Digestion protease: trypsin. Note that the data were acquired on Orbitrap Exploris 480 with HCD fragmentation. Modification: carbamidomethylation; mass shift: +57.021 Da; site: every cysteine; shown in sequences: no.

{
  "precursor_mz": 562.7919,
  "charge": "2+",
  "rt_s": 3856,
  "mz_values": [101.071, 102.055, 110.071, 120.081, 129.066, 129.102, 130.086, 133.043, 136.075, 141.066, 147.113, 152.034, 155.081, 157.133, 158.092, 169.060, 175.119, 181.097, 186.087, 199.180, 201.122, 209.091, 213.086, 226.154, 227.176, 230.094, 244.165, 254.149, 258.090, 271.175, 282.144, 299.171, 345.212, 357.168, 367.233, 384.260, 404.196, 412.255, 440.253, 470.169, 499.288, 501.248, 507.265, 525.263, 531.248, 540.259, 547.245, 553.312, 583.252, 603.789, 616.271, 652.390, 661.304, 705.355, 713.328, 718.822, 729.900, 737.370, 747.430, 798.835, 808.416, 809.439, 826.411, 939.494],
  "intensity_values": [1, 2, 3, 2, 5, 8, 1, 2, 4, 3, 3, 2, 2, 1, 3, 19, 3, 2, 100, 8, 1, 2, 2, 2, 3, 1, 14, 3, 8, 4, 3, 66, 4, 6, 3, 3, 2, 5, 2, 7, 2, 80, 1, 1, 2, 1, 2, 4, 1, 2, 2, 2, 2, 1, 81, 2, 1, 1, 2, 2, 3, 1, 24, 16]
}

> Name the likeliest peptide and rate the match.
GQIIPDPCPK (0.99)

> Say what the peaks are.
[(101.07, "immonium Q"), (129.10, "y1-18"), (130.09, "y1-17"), (133.04, "immonium C(cam)"), (147.11, "y1"), (158.09, "a2"), (169.06, "b2-17"), (186.09, "b2"), (199.18, "int. II-28"), (213.09, "int. PD"), (226.15, "y2-18"), (227.18, "int. II"), (230.09, "int. PC-28"), (244.17, "y2"), (258.09, "int. PC"), (271.18, "a3"), (282.14, "b3-17"), (299.17, "b3"), (357.17, "y6^2+"), (384.26, "a4"), (404.20, "y3"), (412.26, "b4"), (470.17, "int. PDPC"), (501.25, "y4"), (616.27, "y5"), (713.33, "y6"), (826.41, "y7"), (939.49, "y8")]

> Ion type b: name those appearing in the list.
b2, b3 and b4.

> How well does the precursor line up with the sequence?
The calculated value is m/z 562.7921, and the resulting error is -0.3 ppm.

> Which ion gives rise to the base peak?
The ion b2 gives the peak at m/z 186.087; it corresponds to the first 2 residues (GQ), charge 1+.